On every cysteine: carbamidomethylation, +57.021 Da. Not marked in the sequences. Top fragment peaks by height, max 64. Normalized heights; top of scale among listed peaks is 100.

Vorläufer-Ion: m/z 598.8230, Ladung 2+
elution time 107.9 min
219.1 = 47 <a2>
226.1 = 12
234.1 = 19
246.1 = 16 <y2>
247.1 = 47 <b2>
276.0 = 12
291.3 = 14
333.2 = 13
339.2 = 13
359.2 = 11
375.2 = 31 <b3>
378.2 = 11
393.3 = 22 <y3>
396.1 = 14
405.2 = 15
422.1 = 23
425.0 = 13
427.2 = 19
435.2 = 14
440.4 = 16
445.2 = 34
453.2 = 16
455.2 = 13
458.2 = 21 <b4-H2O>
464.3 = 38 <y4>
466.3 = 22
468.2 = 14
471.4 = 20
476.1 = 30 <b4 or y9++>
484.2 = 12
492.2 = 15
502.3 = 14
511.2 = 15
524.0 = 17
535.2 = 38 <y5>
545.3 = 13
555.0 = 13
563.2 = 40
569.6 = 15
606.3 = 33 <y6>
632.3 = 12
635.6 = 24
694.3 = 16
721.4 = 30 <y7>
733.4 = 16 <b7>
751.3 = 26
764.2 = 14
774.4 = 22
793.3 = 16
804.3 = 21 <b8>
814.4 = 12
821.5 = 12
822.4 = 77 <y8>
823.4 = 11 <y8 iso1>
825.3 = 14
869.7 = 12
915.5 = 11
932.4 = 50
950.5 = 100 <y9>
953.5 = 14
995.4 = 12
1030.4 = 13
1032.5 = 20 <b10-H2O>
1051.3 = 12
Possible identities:
1. VFQTN[Deamidated]AAAFVK: 98%
Mods: deamidation on N5; Molecular formula: C56H85N13O16; Calculated mass: 1195.6237 Da; Share of listed intensity explained: 43%; Bond coverage: 8 of 10; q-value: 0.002; Source protein: IgE-dependent histamine-releasing factor, putative (CGC20_12155, A0A3S7WYJ2); Position in protein: 110-120; Protein's organism: Leishmania donovani; Order not fixed by the main ion series: V1-F2, V10-K11

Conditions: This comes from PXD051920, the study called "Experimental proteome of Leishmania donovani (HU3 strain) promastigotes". This sample is of Leishmania donovani origin. Recorded for this sample: strain: HU3; material: promastigote cells; time: mid-logarithmic growth phase; medium: RPMI with 10% fetal bovine serum and hemin. Proteins were subjected to digestion with trypsin. Instrument = LTQ Orbitrap Velos. Expect fragment mass errors of up to 0.5 m/z.